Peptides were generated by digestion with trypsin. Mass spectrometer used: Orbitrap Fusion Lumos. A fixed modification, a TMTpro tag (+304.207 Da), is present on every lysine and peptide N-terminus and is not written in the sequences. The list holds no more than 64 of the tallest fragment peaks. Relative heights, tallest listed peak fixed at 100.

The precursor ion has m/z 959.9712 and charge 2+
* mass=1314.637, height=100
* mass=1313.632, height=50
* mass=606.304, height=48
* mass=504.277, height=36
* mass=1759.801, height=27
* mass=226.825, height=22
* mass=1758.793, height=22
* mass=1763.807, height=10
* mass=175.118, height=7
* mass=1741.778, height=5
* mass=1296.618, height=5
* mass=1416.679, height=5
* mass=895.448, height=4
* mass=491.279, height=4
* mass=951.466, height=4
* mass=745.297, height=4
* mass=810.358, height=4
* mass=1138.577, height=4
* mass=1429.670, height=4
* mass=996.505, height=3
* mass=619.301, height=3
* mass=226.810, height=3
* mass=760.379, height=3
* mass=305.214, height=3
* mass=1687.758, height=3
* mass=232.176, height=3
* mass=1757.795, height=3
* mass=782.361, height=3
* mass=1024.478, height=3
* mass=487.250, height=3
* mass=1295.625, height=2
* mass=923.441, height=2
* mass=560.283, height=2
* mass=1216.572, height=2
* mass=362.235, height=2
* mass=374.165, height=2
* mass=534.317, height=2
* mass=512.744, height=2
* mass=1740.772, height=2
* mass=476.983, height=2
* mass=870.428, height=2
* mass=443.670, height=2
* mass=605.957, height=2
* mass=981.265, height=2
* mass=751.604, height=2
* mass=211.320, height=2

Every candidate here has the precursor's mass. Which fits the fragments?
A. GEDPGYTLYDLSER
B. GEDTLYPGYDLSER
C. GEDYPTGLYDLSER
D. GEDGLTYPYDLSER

Candidate A, GEDPGYTLYDLSER. Count of matched b and y ions: 14 for A, 8 for B, 10 for C and 8 for D.

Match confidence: 0.99
Marked peaks: 175.118 (y1+), 504.277 (y4+), 619.301 (y5+), 782.361 (y6+), 895.448 (y7+), 996.505 (y8+), 1216.572 (y10+), 1313.632 (y11+), 362.235 (b1+), 491.279 (b2+), 606.304 (b3+), 760.379 (b5+), 923.441 (b6+), 1024.478 (b7+), 374.165 (y3-NH3+), 487.250 (y4-NH3+), 1295.625 (y11-H2O+), 1296.618 (y11-NH3+), 951.466 (prec-NH3++), 305.214 (intact tag)